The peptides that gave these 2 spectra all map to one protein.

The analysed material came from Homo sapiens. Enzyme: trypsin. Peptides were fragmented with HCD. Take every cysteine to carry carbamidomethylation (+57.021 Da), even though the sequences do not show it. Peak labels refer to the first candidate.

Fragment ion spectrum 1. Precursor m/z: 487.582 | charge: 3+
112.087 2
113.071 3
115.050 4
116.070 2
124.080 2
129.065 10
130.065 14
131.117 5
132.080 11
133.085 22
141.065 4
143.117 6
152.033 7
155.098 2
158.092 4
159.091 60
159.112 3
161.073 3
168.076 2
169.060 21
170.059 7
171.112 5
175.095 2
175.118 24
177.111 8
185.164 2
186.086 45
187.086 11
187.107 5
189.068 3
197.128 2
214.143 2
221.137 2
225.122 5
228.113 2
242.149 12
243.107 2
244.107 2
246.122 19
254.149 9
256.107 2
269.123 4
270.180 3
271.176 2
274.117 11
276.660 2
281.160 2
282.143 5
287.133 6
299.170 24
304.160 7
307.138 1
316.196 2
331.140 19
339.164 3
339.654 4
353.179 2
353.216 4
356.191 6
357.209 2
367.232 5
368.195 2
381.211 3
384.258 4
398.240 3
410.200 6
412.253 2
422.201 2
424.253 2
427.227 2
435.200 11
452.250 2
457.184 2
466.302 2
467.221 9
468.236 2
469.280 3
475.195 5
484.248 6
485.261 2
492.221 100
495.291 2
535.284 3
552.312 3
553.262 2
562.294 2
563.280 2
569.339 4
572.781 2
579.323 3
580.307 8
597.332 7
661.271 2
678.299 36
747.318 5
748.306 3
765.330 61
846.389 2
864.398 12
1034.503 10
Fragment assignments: y1 at 175.118, y2 at 304.160, y3 at 435.200, y4 at 492.221, y5 at 678.299, y5^2 at 339.654, y6 at 765.330, y7 at 864.398, y9 at 1034.503, b2 at 186.086, b3 at 299.170, b4 at 427.227, b5 at 484.248, b6 at 597.332, y2-17 at 287.133, y4-17 at 475.195, y5-17 at 661.271, y5-17^2 at 331.140, y6-18 at 747.318, y6-17 at 748.306, y7-18 at 846.389, y10-18^2 at 572.781, b2-18 at 168.076, b2-17 at 169.060, b3-18 at 281.160, b3-17 at 282.143, b4-17 at 410.200, b5-17 at 467.221, b6-18 at 579.323, b6-17 at 580.307, a2 at 158.092, a3 at 271.176, a6 at 569.339, int(GL-28) at 143.117, int(VS-28) at 159.112, int(GM-28) at 161.073, int(GL) at 171.112, int(VS) at 187.107, int(GM) at 189.068, int(QL) at 242.149, int(WG) at 244.107, int(SW-28) at 246.122, int(SW-18) at 256.107, int(GLV) at 270.180, int(SW) at 274.117, int(GLVS) at 357.209, int(QGLV) at 398.240, int(LQGL) at 412.253, immonium R-17 at 112.087, immonium W at 159.091
Potential peptides:
1. GQLQGLVSWGMER	99%

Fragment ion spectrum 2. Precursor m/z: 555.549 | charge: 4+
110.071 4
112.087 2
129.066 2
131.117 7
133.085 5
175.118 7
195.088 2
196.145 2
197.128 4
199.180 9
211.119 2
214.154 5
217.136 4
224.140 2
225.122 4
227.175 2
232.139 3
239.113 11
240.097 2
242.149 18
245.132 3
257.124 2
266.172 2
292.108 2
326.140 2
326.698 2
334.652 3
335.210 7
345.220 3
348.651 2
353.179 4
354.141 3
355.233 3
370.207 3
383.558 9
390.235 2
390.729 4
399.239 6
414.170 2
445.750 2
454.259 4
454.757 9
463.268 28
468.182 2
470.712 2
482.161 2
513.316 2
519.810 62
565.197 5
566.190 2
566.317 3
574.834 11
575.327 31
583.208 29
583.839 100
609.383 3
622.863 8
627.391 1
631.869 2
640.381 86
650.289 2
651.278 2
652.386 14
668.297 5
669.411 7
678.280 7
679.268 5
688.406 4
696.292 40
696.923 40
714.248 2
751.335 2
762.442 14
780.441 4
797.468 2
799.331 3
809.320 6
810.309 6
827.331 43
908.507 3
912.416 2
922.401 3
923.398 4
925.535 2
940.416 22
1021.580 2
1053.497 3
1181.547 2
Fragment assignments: y1 at 175.118, y2 at 232.139, y3 at 345.220, y6 at 669.411, y6^2 at 335.210, y7 at 797.468, y7^2 at 399.239, y8 at 925.535, y8^2 at 463.268, y9^2 at 519.810, y10^2 at 583.839, y11^2 at 640.381, y12^2 at 696.923, y13^2 at 762.442, b2 at 239.113, b3 at 354.141, b4 at 468.182, b5 at 583.208, b5^2 at 292.108, b6 at 696.292, b6^2 at 348.651, b7 at 827.331, b7^2 at 414.170, b8 at 940.416, b8^2 at 470.712, b9 at 1053.497, b10 at 1181.547, y6-17 at 652.386, y6-17^2 at 326.698, y7-17 at 780.441, y7-17^2 at 390.729, y8-17 at 908.507, y8-17^2 at 454.757, y9-17 at 1021.580, y10-17^2 at 575.327, y11-17^2 at 631.869, y12-17^2 at 688.406, b5-18 at 565.197, b6-18 at 678.280, b6-17 at 679.268, b7-18 at 809.320, b7-17 at 810.309, b8-18 at 922.401, a2 at 211.119, a6 at 668.297, a7 at 799.331, a8 at 912.416, int(LL-28) at 199.180, int(LQ-28) at 214.154, int(LM-28) at 217.136, int(LL) at 227.175, int(LQ) at 242.149, int(LM) at 245.132, int(QQ) at 257.124, int(LLQ) at 355.233, int(QLQ) at 370.207, int(HDND) at 482.161, immonium H at 110.071, immonium R-17 at 112.087
Potential peptides:
1. THDNDLMLLQLQQPARIGR	99%

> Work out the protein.
Kallikrein-14 (KLK14, Q9P0G3).

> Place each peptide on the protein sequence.
THDNDLMLLQLQQPARIGR (123-141), GQLQGLVSWGMER (228-240).

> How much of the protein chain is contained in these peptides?
The peptides include 32 of the 267 residues of the protein (12%).